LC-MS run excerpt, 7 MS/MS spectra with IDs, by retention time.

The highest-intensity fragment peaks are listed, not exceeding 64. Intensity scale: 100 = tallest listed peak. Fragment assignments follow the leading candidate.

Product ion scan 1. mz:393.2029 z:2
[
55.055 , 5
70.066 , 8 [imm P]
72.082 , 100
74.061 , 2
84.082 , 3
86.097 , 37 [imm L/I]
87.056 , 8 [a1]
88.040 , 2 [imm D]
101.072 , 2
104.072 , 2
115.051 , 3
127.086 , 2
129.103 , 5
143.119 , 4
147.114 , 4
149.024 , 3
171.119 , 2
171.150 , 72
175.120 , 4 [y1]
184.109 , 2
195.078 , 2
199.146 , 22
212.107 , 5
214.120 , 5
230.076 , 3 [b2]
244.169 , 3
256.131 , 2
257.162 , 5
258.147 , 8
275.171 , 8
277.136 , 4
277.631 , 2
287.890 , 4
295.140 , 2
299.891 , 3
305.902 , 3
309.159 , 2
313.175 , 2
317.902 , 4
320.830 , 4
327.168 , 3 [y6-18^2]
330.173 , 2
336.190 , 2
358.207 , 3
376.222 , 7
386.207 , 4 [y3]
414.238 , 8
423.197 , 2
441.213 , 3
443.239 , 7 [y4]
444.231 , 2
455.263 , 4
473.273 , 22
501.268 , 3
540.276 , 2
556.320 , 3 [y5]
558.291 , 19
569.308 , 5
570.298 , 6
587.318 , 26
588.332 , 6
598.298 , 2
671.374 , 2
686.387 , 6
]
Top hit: NDLGNPR
Est. probability: 90%
PTMs: none; Explained intensity: 15%

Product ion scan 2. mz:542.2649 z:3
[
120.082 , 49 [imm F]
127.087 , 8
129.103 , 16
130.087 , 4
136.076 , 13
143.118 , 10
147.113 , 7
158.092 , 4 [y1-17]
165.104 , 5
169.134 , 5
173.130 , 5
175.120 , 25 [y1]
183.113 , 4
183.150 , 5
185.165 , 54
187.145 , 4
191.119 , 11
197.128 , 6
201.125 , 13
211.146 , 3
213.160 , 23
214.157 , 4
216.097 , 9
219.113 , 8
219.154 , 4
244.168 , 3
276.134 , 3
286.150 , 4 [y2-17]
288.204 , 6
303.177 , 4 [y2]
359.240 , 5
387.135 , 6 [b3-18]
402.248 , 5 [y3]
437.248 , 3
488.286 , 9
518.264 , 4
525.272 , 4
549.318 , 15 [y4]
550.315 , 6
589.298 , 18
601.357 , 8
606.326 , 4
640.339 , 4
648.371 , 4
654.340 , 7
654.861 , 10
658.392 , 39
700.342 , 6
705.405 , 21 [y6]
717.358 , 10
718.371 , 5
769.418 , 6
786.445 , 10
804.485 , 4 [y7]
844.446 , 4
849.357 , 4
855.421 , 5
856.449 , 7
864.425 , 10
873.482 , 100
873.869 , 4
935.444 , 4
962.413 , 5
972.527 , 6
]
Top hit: EQM[Oxidation]SEAEVGVFVQR
Est. probability: 99%
PTMs: oxidation on M3; Explained intensity: 20%; Organism: Homo sapiens

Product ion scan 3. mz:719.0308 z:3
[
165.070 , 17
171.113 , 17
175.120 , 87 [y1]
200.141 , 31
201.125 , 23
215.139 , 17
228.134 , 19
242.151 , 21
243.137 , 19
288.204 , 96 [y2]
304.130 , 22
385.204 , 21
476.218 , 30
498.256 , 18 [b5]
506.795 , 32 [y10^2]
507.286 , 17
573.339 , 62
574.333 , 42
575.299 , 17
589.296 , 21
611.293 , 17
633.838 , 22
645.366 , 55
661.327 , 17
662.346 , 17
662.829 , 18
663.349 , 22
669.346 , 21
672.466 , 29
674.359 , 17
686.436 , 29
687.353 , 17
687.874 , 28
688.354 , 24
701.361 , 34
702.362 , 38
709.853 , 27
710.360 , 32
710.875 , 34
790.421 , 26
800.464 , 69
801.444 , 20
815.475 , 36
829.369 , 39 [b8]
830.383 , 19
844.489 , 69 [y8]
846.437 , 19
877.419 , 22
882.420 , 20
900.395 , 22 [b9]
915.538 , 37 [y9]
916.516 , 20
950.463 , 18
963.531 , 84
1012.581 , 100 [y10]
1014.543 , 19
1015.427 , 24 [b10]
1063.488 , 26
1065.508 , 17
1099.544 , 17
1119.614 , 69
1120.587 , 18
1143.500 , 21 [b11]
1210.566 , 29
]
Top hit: LPTDASEDADQPAGDSAILLR
Est. probability: 90%
PTMs: none; Explained intensity: 27%; Organism: Homo sapiens

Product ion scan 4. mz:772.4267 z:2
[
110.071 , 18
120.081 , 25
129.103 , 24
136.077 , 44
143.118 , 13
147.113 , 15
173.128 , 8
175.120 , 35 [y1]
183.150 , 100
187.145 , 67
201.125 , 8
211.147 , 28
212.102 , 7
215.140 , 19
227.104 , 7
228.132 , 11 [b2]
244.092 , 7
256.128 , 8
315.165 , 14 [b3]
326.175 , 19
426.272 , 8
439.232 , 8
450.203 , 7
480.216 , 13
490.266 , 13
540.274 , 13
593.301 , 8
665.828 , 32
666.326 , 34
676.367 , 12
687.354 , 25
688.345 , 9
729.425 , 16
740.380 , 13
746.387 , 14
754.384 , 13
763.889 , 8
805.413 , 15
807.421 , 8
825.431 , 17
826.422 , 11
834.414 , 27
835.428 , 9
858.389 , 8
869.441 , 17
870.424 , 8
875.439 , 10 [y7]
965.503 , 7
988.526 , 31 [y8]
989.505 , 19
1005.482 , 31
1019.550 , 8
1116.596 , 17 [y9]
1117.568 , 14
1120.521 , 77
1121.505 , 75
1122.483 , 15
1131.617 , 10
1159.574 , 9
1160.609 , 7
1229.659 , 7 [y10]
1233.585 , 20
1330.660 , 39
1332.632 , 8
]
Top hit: INSLQLEVEELTR
Est. probability: 90%
PTMs: none; Explained intensity: 10%

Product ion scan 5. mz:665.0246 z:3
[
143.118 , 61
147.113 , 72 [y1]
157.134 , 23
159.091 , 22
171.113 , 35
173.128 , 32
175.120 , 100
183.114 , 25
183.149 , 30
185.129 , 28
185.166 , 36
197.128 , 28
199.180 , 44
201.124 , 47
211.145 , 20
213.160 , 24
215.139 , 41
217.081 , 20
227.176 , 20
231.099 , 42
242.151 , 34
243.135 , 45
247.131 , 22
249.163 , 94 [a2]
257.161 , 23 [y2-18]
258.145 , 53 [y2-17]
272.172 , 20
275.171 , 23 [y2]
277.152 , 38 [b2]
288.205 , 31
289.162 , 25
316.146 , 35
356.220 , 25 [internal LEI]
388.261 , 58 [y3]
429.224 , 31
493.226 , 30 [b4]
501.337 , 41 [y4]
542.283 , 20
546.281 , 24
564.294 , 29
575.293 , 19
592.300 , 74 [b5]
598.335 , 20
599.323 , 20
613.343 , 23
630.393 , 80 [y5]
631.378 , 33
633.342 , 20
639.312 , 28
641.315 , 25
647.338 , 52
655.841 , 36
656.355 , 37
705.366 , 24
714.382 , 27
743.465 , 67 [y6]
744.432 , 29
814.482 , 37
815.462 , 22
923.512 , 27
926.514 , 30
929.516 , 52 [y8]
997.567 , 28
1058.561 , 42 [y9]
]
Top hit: YITDVLTEEDALEILQK
Est. probability: 99%
PTMs: none; Explained intensity: 34%; Organism: Homo sapiens

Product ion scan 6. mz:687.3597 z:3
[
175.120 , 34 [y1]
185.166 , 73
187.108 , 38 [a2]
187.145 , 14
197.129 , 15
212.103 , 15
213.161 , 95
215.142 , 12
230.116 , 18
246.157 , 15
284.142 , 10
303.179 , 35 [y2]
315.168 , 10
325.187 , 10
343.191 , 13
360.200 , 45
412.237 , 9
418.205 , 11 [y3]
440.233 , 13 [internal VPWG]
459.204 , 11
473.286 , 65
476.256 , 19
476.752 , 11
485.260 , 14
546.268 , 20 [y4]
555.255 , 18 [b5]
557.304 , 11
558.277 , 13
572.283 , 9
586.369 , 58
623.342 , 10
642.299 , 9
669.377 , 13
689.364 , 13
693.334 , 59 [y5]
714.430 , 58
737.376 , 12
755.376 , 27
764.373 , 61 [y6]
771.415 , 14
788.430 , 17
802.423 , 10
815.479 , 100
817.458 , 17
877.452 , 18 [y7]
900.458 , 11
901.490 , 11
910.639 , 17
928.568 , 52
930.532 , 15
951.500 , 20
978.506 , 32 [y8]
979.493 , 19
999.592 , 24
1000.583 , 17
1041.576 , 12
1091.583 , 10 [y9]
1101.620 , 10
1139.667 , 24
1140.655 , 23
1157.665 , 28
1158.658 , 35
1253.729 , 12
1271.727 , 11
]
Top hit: DVPWGVDSLITLAFQDQR
Est. probability: 99%
PTMs: none; Explained intensity: 22%; Organism: Homo sapiens
Probably mixed in: VLVGGGTGFIGTALTQLLNAR/3 at m/z 686.73, with b2 at 213.16, y2 at 246.16, y3 at 360.20, y4 at 473.29, y5 at 586.37, y6 at 714.43, b9 at 788.43, y7 at 815.48, y9 at 999.59, y11 at 1157.67

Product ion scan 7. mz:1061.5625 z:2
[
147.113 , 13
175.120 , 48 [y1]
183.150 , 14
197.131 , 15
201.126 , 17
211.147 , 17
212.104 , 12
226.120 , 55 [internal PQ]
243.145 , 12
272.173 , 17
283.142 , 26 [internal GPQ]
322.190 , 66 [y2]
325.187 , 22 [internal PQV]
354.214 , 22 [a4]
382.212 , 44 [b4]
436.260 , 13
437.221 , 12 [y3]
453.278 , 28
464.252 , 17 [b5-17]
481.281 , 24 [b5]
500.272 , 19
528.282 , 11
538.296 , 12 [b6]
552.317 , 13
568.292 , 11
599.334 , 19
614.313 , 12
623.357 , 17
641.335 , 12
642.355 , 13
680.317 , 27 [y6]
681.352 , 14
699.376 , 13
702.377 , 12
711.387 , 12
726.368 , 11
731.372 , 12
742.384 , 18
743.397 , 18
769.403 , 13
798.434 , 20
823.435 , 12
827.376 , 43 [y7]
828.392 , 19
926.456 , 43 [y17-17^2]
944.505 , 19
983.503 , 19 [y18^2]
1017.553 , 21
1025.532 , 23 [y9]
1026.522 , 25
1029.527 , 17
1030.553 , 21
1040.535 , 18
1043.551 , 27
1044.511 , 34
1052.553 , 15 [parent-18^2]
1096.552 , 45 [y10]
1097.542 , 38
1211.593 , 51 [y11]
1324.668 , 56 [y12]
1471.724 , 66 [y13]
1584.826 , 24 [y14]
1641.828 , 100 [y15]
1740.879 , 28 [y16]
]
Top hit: VGPQVGLFLDAVVFGGEDFR
Est. probability: 99%
PTMs: none; Explained intensity: 57%; Organism: Homo sapiens

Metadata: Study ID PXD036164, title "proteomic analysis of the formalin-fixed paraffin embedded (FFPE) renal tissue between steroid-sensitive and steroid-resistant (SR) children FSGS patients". Sample organism: Homo sapiens. Recorded for this sample: material: kidney biopsy, formalin-fixed paraffin-embedded; clinical group: focal segmental glomerulosclerosis (children). The proteins had been digested by trypsin. Mass spectrometer: Q Exactive HF. Fragmentation method: HCD.